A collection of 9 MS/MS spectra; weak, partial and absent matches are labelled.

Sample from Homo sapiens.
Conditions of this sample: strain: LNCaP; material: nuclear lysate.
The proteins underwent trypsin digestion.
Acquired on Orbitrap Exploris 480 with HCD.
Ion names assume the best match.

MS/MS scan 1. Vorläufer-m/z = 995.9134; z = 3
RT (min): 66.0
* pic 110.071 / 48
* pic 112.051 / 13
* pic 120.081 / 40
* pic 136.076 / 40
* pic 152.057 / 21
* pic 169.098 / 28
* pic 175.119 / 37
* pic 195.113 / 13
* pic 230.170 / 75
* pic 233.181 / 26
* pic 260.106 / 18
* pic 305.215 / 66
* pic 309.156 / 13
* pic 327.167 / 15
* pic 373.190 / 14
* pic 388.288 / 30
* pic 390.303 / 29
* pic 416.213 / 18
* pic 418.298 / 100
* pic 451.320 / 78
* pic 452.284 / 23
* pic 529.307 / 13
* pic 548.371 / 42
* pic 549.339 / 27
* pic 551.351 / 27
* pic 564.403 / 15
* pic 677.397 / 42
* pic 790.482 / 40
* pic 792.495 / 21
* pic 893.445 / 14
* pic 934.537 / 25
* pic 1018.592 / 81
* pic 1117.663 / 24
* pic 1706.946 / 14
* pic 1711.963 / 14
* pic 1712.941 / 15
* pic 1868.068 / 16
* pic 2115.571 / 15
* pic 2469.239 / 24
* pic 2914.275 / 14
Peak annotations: imm Y (136.076) | PP internal (195.113) | MQ internal (260.106) | cleaved tag (305.215) | MQL internal (373.190) | a(1) (390.303) | b(1) (418.298) | y(1) (451.320) | b(2) (549.339) | y(2) (564.403) | b(3) (677.397) | b(4) (790.482) | y(12)^2+ (934.537) | b(6) (1018.592) | b(7) (1117.663) | y(12) (1868.068)
Match: (+304.21)-IMQLLDVPPGEDK(+304.21)GGYVIK(+304.21) at M+1
Assignment confidence: 0.90
PTMs: a TMTpro tag on the N-terminus, a TMTpro tag on K13 and a TMTpro tag on K19; Monoisotopic mass: 2983.7238 Da; Bonds covered: 8 of 18; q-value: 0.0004; Residues whose order the peaks leave open: L5-D6, P8-V17

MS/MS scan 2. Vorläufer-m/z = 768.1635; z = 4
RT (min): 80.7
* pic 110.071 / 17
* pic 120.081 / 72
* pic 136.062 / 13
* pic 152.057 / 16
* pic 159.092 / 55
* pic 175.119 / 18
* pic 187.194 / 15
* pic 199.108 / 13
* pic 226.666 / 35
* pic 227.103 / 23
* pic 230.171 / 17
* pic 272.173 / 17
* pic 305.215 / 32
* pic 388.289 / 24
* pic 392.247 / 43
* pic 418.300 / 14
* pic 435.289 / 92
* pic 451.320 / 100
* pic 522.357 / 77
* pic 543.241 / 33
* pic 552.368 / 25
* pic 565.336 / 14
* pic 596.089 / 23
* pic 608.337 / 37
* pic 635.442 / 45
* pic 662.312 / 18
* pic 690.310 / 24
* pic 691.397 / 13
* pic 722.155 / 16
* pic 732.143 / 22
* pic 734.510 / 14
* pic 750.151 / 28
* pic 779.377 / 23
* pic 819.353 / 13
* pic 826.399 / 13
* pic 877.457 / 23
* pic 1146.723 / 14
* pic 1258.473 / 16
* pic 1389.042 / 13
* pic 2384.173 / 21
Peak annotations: imm F (120.081) | imm W (159.092) | PE-CO internal (199.108) | PE internal (227.103) | cleaved tag (305.215) | b(1) (392.247) | y(1) (451.320) | y(2) (522.357) | b(2) (543.241) | y(3) (635.442) | a(3) (662.312) | b(3) (690.310) | y(4) (734.510) | b(4) (819.353)
Match: (+304.21)-SC(+47.98)FEDPEWK(+304.21)QLMGQVLAK(+304.21)
Assignment confidence: 0.40

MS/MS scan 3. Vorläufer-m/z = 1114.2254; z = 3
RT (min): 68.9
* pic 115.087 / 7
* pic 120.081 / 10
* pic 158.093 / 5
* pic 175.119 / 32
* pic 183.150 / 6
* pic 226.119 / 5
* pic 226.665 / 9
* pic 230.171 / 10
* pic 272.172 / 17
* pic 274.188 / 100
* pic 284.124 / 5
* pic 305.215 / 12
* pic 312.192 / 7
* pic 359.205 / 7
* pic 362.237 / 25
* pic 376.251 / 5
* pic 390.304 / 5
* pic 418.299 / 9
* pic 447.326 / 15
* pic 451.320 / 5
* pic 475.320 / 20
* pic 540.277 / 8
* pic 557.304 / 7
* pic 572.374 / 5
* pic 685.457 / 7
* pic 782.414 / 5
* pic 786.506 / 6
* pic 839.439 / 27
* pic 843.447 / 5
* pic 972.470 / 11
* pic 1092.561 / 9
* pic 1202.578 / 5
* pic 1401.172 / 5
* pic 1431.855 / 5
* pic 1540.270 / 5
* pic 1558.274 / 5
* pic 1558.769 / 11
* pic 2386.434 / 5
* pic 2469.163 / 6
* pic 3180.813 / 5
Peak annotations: imm F (120.081) | y(1)-NH3 (158.093) | y(1) (175.119) | PQ internal (226.119) | y(2) (274.188) | EGP internal (284.124) | cleaved tag (305.215) | PIT internal (312.192) | b(1) (362.237) | a(2) (447.326) | b(2) (475.320) | y(5)-NH3 (540.277) | y(5) (557.304) | b(3) (572.374) | b(4) (685.457) | y(7) (782.414) | b(5) (786.506) | y(8) (839.439) | y(11) (1202.578)
Match: (+304.21)-GLPITITESDIREMM(+15.99)ESFEGPQPADVR at M+2
Assignment confidence: 0.45
Could also be: (+304.21)-GLPITITESDIREM(+15.99)MESFEGPQPADVR at M+2 (0.40)

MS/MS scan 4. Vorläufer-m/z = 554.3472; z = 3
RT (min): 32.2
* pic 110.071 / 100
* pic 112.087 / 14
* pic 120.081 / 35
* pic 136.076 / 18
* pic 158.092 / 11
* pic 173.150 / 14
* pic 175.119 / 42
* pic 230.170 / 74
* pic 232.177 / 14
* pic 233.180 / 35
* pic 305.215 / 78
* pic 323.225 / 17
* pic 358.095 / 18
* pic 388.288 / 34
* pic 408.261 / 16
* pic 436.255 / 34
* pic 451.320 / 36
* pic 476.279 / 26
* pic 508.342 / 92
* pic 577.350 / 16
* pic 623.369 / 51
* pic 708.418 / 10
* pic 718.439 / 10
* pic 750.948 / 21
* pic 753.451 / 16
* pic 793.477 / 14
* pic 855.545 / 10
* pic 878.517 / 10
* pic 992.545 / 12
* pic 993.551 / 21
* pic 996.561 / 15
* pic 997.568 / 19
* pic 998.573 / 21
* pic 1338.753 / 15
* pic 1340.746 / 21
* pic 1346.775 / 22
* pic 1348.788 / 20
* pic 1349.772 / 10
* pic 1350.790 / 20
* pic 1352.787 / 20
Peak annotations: cleaved tag (305.215) | a(1) (408.261) | b(1) (436.255) | y(1) (451.320) | y(2) (508.342) | b(5)^2+ (577.350) | y(3) (623.369) | y(4)-H2O (718.439) | y(5) (793.477)
Match: (+304.21)-MK(+304.21)GLN(+0.98)GK(+304.21)
Assignment confidence: 0.99
PTMs: a TMTpro tag on the N-terminus, a TMTpro tag on K2, deamidation on N5 and a TMTpro tag on K7; Monoisotopic mass: 1660.0163 Da; Precursor mass error: +2.1 ppm; Bonds covered: 5 of 6; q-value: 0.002; Residues whose order the peaks leave open: G3-L4

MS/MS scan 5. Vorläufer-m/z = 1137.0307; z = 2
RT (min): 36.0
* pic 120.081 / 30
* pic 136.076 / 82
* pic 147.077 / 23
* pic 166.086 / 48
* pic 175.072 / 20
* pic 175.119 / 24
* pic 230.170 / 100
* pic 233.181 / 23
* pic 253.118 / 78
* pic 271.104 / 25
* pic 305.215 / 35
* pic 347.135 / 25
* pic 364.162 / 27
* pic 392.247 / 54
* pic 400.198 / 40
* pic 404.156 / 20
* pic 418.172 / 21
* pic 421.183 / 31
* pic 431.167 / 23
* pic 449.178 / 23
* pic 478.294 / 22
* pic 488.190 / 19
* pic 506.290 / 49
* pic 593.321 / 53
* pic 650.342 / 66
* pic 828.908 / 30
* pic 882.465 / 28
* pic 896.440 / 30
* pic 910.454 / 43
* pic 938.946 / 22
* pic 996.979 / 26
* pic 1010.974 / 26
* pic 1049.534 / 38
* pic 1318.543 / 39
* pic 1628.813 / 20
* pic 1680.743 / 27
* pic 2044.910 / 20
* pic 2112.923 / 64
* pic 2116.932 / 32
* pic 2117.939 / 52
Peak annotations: -
Match: not identified

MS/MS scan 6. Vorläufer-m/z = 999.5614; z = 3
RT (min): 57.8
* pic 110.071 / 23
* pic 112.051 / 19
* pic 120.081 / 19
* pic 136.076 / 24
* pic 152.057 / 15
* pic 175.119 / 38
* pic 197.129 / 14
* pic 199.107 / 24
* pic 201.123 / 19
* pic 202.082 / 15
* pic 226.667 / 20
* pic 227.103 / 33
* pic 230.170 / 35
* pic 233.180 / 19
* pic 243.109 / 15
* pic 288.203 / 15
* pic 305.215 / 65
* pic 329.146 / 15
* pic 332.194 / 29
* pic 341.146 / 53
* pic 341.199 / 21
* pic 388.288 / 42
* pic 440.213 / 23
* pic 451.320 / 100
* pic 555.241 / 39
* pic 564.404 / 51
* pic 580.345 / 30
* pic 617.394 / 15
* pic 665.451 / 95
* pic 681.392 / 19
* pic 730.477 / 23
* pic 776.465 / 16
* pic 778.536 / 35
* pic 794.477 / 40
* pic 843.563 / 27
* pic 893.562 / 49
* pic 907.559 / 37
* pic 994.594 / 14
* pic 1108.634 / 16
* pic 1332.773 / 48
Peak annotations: PE-CO internal (199.107) | LS internal (201.123) | SN internal (202.082) | PE internal (227.103) | NQ internal (243.109) | cleaved tag (305.215) | NVD internal (329.146) | b(3)-H2O^2+ (332.194) | PEN internal (341.146) | b(3)^2+ (341.199) | PENV internal (440.213) | y(1) (451.320) | PENVD internal (555.241) | y(2) (564.404) | b(2) (580.345) | b(3)-CH4SO (617.394) | y(3) (665.451) | b(3) (681.392) | b(4)-CH4SO (730.477) | b(4)-H2O (776.465) | y(4) (778.536) | b(4) (794.477) | b(5)-CH4SO (843.563) | y(5) (893.562) | b(5) (907.559) | b(6) (994.594) | b(7) (1108.634) | y(9) (1332.773)
Match: M(+15.99)K(+304.21)TILSNQTVDIPENVDITLK(+304.21)
Assignment confidence: 0.99
PTMs: oxidation on M1, a TMTpro tag on K2 and a TMTpro tag on K21; Monoisotopic mass: 2995.6761 Da; Precursor mass error: -4.6 ppm; Bonds covered: 12 of 20; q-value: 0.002; Residues whose order the peaks leave open: M1-K2, Q8-I12, P13-V16

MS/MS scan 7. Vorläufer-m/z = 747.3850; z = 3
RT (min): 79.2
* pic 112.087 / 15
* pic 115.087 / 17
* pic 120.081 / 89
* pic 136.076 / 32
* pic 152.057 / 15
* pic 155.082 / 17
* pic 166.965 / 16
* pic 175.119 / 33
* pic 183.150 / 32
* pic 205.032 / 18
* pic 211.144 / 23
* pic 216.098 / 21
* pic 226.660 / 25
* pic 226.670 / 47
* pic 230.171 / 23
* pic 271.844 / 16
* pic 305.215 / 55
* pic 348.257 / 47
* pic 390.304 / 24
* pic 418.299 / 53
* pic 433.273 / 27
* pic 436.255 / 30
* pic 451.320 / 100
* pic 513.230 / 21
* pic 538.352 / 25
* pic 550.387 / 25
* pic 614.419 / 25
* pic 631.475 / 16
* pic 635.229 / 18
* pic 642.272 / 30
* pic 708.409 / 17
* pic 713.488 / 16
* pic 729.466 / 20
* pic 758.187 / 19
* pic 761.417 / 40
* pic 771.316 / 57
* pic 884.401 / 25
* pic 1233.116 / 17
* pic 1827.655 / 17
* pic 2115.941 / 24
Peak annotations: imm F (120.081) | cleaved tag (305.215) | y(1) (451.320) | b(2) (513.230) | y(2) (550.387) | b(3) (642.272) | b(4) (771.316) | b(5) (884.401)
Match: (+304.21)-C(+47.98)GEEIAVQFVDM(+15.99)VK(+304.21)
Assignment confidence: 0.40

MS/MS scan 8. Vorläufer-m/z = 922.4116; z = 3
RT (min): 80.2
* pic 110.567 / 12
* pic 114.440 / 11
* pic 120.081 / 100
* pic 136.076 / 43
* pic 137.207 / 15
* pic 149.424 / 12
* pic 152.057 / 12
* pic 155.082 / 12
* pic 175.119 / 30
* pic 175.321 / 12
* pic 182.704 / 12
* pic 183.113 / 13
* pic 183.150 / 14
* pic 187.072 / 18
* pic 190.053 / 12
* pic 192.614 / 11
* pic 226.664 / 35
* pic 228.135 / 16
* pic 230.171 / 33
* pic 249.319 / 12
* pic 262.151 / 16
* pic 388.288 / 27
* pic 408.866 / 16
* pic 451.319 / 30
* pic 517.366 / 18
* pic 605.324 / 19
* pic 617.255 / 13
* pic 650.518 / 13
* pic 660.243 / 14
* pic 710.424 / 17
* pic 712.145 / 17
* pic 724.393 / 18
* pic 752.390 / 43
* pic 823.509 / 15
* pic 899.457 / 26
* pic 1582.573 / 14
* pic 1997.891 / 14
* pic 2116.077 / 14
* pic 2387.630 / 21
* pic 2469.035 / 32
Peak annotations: imm F (120.081) | imm Y (136.076) | y(1) (175.119) | y(2) (262.151) | b(3) (605.324) | a(4) (724.393) | b(4) (752.390) | b(5) (899.457)
Match: (+304.21)-NEGFFLNYLFSGM(+15.99)DDDGMESR at M+1
Assignment confidence: 0.40
Could also be: (+304.21)-NEGFFLNYLFSGMDDDGM(+15.99)ESR at M+1 (0.30)

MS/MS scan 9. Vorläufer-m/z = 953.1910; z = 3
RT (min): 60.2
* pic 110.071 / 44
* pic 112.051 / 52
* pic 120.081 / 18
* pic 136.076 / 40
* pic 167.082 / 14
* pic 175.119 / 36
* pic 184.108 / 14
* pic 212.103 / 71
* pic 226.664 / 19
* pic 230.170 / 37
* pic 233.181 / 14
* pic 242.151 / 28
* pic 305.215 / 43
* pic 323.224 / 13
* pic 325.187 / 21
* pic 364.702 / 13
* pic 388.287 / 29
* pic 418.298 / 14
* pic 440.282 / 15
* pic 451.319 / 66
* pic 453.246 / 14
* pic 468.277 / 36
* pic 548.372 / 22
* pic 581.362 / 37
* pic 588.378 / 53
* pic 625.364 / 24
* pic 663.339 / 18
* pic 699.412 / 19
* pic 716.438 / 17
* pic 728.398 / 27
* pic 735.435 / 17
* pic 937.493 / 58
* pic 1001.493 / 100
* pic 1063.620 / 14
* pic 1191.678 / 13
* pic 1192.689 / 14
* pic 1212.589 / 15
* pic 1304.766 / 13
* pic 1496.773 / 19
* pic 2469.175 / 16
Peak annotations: imm H (110.071) | imm Y (136.076) | PN-CO internal (184.108) | PN internal (212.103) | LQ internal (242.151) | cleaved tag (305.215) | PNL internal (325.187) | a(1) (440.282) | y(1) (451.319) | PNLQ internal (453.246) | b(1) (468.277) | b(2) (581.362) | y(2) (588.378) | y(3)-NH3 (699.412) | y(3) (716.438) | b(3) (728.398) | b(4)-CH4SO (735.435) | b(6)-CH4SO (937.493) | b(6) (1001.493) | y(6) (1063.620) | y(8) (1191.678) | y(8) iso1 (1192.689) | b(8) (1212.589) | y(9) (1304.766)
Match: (+304.21)-YLM(+15.99)ASDPNLQVLGAAYIQHK(+304.21) at M+1
Assignment confidence: 0.98
PTMs: a TMTpro tag on the N-terminus, oxidation on M3 and a TMTpro tag on K20; Monoisotopic mass: 2855.5501 Da; Bonds covered: 11 of 19; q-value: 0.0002; Residues whose order the peaks leave open: A4-D6, P7-N8, L9-V11, G13-A14, A15-I17